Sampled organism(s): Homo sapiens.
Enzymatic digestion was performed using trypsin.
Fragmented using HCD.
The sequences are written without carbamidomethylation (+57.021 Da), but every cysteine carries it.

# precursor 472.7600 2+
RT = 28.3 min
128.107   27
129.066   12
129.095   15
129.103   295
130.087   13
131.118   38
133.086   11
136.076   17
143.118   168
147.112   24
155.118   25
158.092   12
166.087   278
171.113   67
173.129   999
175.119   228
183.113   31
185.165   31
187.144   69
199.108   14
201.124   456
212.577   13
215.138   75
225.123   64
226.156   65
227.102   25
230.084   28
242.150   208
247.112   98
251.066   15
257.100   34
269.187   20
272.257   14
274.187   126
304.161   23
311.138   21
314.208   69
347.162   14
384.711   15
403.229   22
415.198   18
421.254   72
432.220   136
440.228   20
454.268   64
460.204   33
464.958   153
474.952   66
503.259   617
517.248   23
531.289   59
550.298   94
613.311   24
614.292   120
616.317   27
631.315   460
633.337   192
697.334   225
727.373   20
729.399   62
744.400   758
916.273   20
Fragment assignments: 173.129 is a_2; 744.400 is y_6; 503.259 is y_4; 631.315 is y_5; 201.124 is b_2; 175.119 is y_1; 242.150 is internal-LQ; 432.220 is y_3; 614.292 is y_5-NH3; 314.208 is b_3; 183.113 is b_2-H2O; 613.311 is y_5-H2O; 304.161 is y_2; 727.373 is y_6-NH3; 415.198 is y_3-NH3; 158.092 is y_1-NH3
Leading candidate: SILQAQER (secure)
PTMs: none
Theoretical neutral mass: 943.5087 Da
Precursor error: -3.4 ppm
Explained intensity: 59%
Bond coverage: 6 of 7
From protein: Dynein axonemal assembly factor 4 (DNAAF4, Q8WXU2)
Organism: Homo sapiens
Measured neutral mass: 943.505 Da